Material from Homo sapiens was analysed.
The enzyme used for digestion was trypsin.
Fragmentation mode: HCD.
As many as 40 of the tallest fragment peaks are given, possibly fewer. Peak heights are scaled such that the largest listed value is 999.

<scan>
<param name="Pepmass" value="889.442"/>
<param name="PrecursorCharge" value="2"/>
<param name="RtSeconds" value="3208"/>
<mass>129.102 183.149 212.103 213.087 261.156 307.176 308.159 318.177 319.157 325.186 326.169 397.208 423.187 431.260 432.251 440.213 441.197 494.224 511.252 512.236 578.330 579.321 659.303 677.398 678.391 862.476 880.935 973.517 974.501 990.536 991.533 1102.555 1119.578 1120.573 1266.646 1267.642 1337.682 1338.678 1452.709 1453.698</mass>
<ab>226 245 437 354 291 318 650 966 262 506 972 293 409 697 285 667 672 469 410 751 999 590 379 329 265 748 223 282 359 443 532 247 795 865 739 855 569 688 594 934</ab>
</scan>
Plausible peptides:
1. N[Deamidated]PLDAFEQGQVFLGNK, very likely
Backbone bonds with an ion: 12 of 15 | Protein: Arf-GAP with dual PH domain-containing protein 2 (ADAP2, Q9NPF8) | Precursor neutral mass: 1776.869 Da
Fragment ions: 129.102: y1-H2O | 213.087: b2 | 261.156: y2 | 308.159: b3-H2O | 318.177: y3 | 326.169: b3 | 397.208: internal-PLDA | 423.187: b4-H2O | 431.260: y4 | 441.197: b4 | 494.224: b5-H2O | 512.236: b5 | 578.330: y5 | 659.303: b6 | 677.398: y6 | 862.476: y8 | 880.935: precursor-NH3²⁺ | 973.517: y9-NH3 | 990.536: y9 | 991.533: y9 13C | 1102.555: y10-NH3 | 1119.578: y10 | 1120.573: y10 13C | 1266.646: y11 | 1267.642: y11 13C | 1337.682: y12 | 1338.678: y12 13C | 1452.709: y13